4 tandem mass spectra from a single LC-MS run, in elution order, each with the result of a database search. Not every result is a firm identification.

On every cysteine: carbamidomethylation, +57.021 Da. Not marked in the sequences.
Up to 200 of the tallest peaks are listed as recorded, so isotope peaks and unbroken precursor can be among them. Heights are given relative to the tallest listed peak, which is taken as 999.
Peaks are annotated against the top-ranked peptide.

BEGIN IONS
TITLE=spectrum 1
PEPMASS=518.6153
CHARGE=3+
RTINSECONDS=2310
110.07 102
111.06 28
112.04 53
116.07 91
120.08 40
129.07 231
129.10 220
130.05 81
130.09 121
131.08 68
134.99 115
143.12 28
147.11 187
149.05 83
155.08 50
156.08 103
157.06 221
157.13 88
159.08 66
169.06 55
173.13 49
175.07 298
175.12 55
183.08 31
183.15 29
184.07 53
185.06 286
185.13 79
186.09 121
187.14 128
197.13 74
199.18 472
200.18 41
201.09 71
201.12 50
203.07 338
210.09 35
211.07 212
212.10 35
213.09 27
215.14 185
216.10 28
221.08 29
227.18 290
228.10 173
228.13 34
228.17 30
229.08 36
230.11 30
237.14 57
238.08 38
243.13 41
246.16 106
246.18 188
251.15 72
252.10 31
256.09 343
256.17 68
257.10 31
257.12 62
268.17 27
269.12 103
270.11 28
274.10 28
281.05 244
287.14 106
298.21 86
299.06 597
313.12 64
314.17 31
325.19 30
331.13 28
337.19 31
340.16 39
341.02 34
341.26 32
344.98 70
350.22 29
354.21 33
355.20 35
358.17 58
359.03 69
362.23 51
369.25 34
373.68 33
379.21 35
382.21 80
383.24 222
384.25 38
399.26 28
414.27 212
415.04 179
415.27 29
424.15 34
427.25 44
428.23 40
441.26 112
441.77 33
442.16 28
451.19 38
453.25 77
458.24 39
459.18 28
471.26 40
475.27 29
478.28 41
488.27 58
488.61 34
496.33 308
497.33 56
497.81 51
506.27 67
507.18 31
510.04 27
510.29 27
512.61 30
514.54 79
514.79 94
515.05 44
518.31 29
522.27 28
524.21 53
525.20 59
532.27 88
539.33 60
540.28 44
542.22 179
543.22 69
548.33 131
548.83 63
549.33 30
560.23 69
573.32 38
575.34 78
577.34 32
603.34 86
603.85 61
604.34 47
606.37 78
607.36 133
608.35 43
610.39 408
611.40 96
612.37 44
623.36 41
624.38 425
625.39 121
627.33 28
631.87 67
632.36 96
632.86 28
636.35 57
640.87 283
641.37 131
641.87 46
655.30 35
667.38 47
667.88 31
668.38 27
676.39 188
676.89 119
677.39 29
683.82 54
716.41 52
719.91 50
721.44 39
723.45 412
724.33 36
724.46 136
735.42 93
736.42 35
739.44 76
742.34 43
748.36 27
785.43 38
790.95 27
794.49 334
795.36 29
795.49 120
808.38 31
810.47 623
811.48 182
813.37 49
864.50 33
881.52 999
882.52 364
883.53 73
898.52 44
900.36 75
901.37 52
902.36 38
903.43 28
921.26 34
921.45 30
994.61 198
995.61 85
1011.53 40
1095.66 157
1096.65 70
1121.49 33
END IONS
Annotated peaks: 147.11 y1, 246.18 y2, 383.24 y3, 496.33 y4, 624.38 y5, 723.45 y6, 362.23 y6²⁺, 794.49 y7, 881.52 y8, 441.26 y8²⁺, 994.61 y9, 497.81 y9²⁺, 1095.66 y10, 548.33 y10²⁺, 640.87 y12²⁺, 676.39 y13²⁺, 719.91 y14²⁺, 203.07 b2, 274.10 b3, 331.13 b4, 459.18 b5, 560.23 b6, 129.10 y1-H2O, 130.09 y1-NH3, 607.36 y5-NH3, 864.50 y8-NH3, 539.33 y10-H2O²⁺, 603.85 y11-NH3²⁺, 631.87 y12-H2O²⁺, 667.38 y13-H2O²⁺, 185.06 b2-H2O, 256.09 b3-H2O, 313.12 b4-H2O, 442.16 b5-NH3, 542.22 b6-H2O, 655.30 b7-H2O, 742.34 b8-H2O, 813.37 b9-H2O, 175.07 a2, 512.61 p-H2O³⁺, 129.07 int. AG, 131.08 int. SA-CO, 159.08 int. SA, 173.13 int. LS-CO, 186.09 int. GQ, 187.14 int. TL-CO, 197.13 int. TL-H2O, 201.12 int. LS, 212.10 int. QT-H2O, 215.14 int. TL, 216.10 int. SAG, 228.13 int. VQ, 230.11 int. QT, 237.14 int. HV, 251.15 int. LH, 257.12 int. AGQ, 269.12 int. GQT-H2O, 287.14 int. GQT, 350.22 int. LHV, 358.17 int. AGQT, 379.21 int. QLH, 478.28 int. VQLH, 110.07 imm H, 257.10 b3-H2O M+1, 384.25 y3 M+1, 441.77 y8²⁺ M+1, 497.33 y4 M+1, 548.83 y10²⁺ M+1, 549.33 y10²⁺ M+2, 625.39 y5 M+1, 632.36 y12-H2O²⁺ M+1, 632.86 y12-H2O²⁺ M+2, 641.37 y12²⁺ M+1, 641.87 y12²⁺ M+2, 667.88 y13-H2O²⁺ M+1, 668.38 y13-H2O²⁺ M+2, 676.89 y13²⁺ M+1, 677.39 y13²⁺ M+2, 724.46 y6 M+1, 795.49 y7 M+1, 882.52 y8 M+1, 883.53 y8 M+2, 995.61 y9 M+1
Putative peptide: N[+0.9840]SAGQTLSAVQLHVK
Match confidence: near certain, 99%
Observed mass: 1552.824 Da

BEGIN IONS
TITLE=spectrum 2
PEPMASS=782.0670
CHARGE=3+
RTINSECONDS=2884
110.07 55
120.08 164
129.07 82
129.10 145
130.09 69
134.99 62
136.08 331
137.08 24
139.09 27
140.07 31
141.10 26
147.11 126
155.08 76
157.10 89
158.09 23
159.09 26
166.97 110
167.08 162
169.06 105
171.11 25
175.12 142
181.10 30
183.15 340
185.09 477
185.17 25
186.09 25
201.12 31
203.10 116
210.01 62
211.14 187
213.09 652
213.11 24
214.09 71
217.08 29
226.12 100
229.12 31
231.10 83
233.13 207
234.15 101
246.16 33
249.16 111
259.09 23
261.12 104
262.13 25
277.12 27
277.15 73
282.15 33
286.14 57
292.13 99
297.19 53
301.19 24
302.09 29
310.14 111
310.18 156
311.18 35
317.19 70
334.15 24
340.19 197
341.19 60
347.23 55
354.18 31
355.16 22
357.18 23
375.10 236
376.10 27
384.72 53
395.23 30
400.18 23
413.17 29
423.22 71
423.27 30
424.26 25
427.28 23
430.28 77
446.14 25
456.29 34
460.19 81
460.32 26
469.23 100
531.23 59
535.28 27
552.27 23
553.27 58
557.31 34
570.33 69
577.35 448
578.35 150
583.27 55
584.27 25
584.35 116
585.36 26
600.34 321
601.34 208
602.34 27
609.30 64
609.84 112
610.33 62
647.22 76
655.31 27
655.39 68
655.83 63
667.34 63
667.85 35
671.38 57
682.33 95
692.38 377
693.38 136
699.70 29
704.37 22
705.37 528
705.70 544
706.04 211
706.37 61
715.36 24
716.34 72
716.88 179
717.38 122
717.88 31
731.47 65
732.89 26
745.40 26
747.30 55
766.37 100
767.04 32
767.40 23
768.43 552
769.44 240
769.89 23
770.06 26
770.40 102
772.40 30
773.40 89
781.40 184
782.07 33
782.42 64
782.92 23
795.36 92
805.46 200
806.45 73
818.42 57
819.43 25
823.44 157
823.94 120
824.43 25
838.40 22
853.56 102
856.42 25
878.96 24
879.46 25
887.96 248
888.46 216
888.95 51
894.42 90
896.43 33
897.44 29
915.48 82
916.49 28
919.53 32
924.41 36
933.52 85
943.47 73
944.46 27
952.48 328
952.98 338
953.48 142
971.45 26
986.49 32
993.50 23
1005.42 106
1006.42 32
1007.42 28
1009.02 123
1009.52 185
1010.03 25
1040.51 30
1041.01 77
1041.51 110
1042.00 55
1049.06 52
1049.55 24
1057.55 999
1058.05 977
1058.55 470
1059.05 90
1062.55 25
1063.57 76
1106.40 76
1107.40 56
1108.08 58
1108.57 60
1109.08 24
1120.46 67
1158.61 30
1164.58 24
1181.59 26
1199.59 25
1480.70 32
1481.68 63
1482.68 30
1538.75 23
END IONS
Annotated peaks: 175.12 y1, 246.16 y2, 317.19 y3, 430.28 y4, 577.35 y5, 692.38 y6, 805.46 y7, 933.52 y8, 1062.55 y9, 609.84 y10²⁺, 667.34 y11²⁺, 716.88 y12²⁺, 823.44 y14²⁺, 887.96 y15²⁺, 952.48 y16²⁺, 1009.02 y17²⁺, 1057.55 y18²⁺, 705.37 y18³⁺, 1108.08 y19²⁺, 231.10 b2, 158.09 y1-NH3, 878.96 y15-H2O²⁺, 943.47 y16-H2O²⁺, 213.09 b2-H2O, 310.14 b3-H2O, 423.22 b4-H2O, 552.27 b5-H2O, 795.36 b7-H2O, 894.42 b8-H2O, 993.50 b9-H2O, 1041.51 b18-NH3²⁺, 203.10 a2, 782.07 p³⁺, 340.19 int. PLE, 357.18 int. QID, 469.23 int. PLEE, 583.27 int. PLEEN, 120.08 imm F, 214.09 b2-H2O M+1, 341.19 int. PLE M+1, 578.35 y5 M+1, 693.38 y6 M+1, 705.70 y18³⁺ M+1, 706.04 y18³⁺ M+2, 706.37 y18³⁺ M+3, 717.38 y12²⁺ M+1, 823.94 y14²⁺ M+1, 879.46 y15-H2O²⁺ M+1, 888.46 y15²⁺ M+1, 952.98 y16²⁺ M+1, 953.48 y16²⁺ M+2, 1009.52 y17²⁺ M+1, 1010.03 y17²⁺ M+2, 1058.05 y18²⁺ M+1, 1058.55 y18²⁺ M+2, 1059.05 y18²⁺ M+3
Putative peptide: [+42.0106]-STPLEENVVDREQIDFLAAR
Match confidence: near certain, 99%
Observed mass: 2343.179 Da

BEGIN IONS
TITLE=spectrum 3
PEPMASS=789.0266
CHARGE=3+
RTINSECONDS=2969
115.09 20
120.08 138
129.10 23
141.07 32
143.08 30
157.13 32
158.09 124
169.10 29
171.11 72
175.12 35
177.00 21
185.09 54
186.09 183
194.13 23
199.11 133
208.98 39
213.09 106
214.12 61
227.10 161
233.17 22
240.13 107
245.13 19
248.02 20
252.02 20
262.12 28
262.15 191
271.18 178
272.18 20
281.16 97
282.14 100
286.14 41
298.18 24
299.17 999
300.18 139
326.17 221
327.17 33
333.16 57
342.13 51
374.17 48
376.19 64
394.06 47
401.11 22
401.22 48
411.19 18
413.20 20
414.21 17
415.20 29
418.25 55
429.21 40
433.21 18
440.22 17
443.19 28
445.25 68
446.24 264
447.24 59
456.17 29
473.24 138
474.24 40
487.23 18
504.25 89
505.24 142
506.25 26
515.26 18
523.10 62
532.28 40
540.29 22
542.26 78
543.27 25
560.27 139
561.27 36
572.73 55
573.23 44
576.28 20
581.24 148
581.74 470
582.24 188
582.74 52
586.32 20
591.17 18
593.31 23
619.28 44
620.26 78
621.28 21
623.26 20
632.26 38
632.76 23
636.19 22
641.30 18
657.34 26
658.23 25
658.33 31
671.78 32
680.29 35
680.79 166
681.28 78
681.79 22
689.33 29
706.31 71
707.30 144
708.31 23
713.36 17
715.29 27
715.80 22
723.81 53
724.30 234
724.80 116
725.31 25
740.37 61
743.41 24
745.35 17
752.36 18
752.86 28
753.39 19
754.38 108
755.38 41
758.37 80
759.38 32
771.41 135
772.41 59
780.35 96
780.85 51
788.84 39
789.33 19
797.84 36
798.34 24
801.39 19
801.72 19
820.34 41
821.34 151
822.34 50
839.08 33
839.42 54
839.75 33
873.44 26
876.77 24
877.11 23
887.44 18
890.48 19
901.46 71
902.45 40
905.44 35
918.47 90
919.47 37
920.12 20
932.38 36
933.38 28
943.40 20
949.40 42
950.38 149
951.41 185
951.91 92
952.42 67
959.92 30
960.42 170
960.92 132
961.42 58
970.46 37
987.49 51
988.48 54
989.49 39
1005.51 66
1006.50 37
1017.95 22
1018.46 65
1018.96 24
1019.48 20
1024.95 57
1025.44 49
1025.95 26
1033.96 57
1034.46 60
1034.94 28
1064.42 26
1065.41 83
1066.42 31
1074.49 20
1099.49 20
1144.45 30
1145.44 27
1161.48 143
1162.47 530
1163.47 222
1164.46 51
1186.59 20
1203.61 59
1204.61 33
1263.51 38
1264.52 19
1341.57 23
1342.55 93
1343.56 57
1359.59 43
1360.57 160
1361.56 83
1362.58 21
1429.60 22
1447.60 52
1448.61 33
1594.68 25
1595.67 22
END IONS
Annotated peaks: 175.12 y1, 262.15 y2, 376.19 y3, 504.25 y4, 619.28 y5, 706.31 y6, 821.34 y7, 950.38 y8, 1065.41 y9, 1162.47 y10, 581.74 y10²⁺, 1263.51 y11, 632.26 y11²⁺, 1360.57 y12, 680.79 y12²⁺, 1447.60 y13, 724.30 y13²⁺, 1594.68 y14, 797.84 y14²⁺, 960.42 y17²⁺, 1033.96 y18²⁺, 186.09 b2, 299.17 b3, 446.24 b4, 771.41 b7, 918.47 b8, 1005.51 b9, 1203.61 b11, 487.23 y4-NH3, 932.38 y8-H2O, 1144.45 y10-H2O, 572.73 y10-H2O²⁺, 573.23 y10-NH3²⁺, 623.26 y11-H2O²⁺, 1342.55 y12-H2O, 671.78 y12-H2O²⁺, 1429.60 y13-H2O, 951.41 y17-H2O²⁺, 1024.95 y18-H2O²⁺, 1025.44 y18-NH3²⁺, 281.16 b3-H2O, 282.14 b3-NH3, 429.21 b4-NH3, 754.38 b7-NH3, 987.49 b9-H2O, 988.48 b9-NH3, 1186.59 b11-NH3, 158.09 a2, 271.18 a3, 418.25 a4, 743.41 a7, 890.48 a8, 171.11 int. PT-CO, 185.09 int. SP, 199.11 int. PT, 213.09 int. PD, 227.10 int. PE, 245.13 int. FP, 286.14 int. SPT, 326.17 int. PEV, 342.13 int. PDE, 374.17 int. FPE, 411.19 int. PTPD, 433.21 int. FSPT, 473.24 int. FPEV, 560.27 int. PEVFS, 120.08 imm F, 272.18 a3 M+1, 300.18 b3 M+1, 327.17 int. PEV M+1, 447.24 b4 M+1, 474.24 int. FPEV M+1, 561.27 int. PEVFS M+1, 582.24 y10²⁺ M+1, 582.74 y10²⁺ M+2, 632.76 y11²⁺ M+1, 681.28 y12²⁺ M+1, 681.79 y12²⁺ M+2, 724.80 y13²⁺ M+1, 725.31 y13²⁺ M+2, 755.38 b7-NH3 M+1, 772.41 b7 M+1, 798.34 y14²⁺ M+1, 822.34 y7 M+1, 919.47 b8 M+1, 933.38 y8-H2O M+1, 951.91 y17-H2O²⁺ M+1, 952.42 y17-H2O²⁺ M+2, 960.92 y17²⁺ M+1, 961.42 y17²⁺ M+2, 989.49 b9-NH3 M+1, 1006.50 b9 M+1, 1025.95 y18-NH3²⁺ M+1, 1034.46 y18²⁺ M+1, 1066.42 y9 M+1, 1145.44 y10-H2O M+1, 1163.47 y10 M+1, 1164.46 y10 M+2, 1204.61 b11 M+1, 1264.52 y11 M+1, 1343.56 y12-H2O M+1, 1361.56 y12 M+1, 1362.58 y12 M+2, 1448.61 y13 M+1, 1595.67 y14 M+1
Putative peptide: NALFPEVFSPTPDEN[+0.9840]SDQNSR
Match confidence: toss-up, 55%
Other candidates: NALFPEVFSPTPDENSDQ[+0.9840]NSR (toss-up, 40%)
Observed mass: 2364.058 Da

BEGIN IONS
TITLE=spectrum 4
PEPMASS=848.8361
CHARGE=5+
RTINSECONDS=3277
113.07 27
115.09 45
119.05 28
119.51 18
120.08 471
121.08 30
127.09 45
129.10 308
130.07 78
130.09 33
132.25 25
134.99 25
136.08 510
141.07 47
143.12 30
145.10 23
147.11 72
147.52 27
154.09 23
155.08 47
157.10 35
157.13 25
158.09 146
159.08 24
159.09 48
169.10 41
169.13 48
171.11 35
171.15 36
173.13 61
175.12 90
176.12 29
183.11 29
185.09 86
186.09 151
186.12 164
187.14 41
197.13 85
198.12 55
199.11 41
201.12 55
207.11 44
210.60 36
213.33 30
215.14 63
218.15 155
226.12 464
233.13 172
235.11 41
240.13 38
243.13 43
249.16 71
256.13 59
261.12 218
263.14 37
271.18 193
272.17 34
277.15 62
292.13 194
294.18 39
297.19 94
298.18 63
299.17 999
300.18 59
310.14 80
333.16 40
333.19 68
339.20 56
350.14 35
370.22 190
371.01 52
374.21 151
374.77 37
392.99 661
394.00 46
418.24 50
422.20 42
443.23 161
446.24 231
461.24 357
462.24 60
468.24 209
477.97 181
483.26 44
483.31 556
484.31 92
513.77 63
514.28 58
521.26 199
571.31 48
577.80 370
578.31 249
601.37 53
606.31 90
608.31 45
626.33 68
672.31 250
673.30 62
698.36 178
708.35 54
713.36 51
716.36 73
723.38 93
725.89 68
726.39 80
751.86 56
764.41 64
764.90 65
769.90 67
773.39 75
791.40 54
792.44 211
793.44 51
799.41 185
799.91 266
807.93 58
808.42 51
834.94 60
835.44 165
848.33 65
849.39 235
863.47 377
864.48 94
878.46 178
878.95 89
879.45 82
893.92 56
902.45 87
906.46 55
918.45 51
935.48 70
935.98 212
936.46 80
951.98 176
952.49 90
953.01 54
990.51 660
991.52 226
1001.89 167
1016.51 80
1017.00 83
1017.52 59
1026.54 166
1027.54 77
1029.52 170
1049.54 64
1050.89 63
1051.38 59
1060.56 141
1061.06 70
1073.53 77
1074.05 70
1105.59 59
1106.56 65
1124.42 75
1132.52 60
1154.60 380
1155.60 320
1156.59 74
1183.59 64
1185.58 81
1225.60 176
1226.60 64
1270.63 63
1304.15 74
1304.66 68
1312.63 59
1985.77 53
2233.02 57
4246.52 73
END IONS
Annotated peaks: 147.11 y1, 218.15 y2, 418.24 y4, 606.31 y6, 990.51 y10, 725.89 y15²⁺, 799.41 y16²⁺, 834.94 y17²⁺, 878.46 y18²⁺, 951.98 y19²⁺, 1016.51 y20²⁺, 370.22 b3, 483.31 b4, 339.20 b6²⁺, 792.44 b7, 863.47 b8, 1026.54 b9, 513.77 b9²⁺, 1154.60 b10, 577.80 b10²⁺, 626.33 b11²⁺, 764.41 b13²⁺, 807.93 b14²⁺, 935.48 b17²⁺, 129.10 y1-H2O, 130.09 y1-NH3, 201.12 y2-NH3, 1304.15 y26-H2O²⁺, 186.12 a2, 256.13 int. PGT, 298.18 int. LSP, 310.14 int. PPD, 333.16 int. GAFG, 333.19 int. FGK, 350.14 int. DAY, 374.21 int. PYL, 461.24 int. PYLS, 120.08 imm F, 136.08 imm Y, 121.08 imm F M+1, 462.24 int. PYLS M+1, 484.31 b4 M+1, 514.28 b9²⁺ M+1, 578.31 b10²⁺ M+1, 793.44 b7 M+1, 799.91 y16²⁺ M+1, 835.44 y17²⁺ M+1, 864.48 b8 M+1, 878.95 y18²⁺ M+1, 879.45 y18²⁺ M+2, 935.98 b17²⁺ M+1, 952.49 y19²⁺ M+1, 991.52 y10 M+1, 1027.54 b9 M+1, 1155.60 b10 M+1, 1304.66 y26-H2O²⁺ M+1
Putative peptide: VNRIPPDAYQPYLSPGTPQLEFSAFGAFGKPSSLSTAEAK picked at isotope +1
Match confidence: very likely, 90%
Observed mass: 4239.144 Da (M+1 peak)

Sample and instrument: The sample comes from Homo sapiens. The proteins underwent trypsin digestion. MS/MS fragmentation: HCD.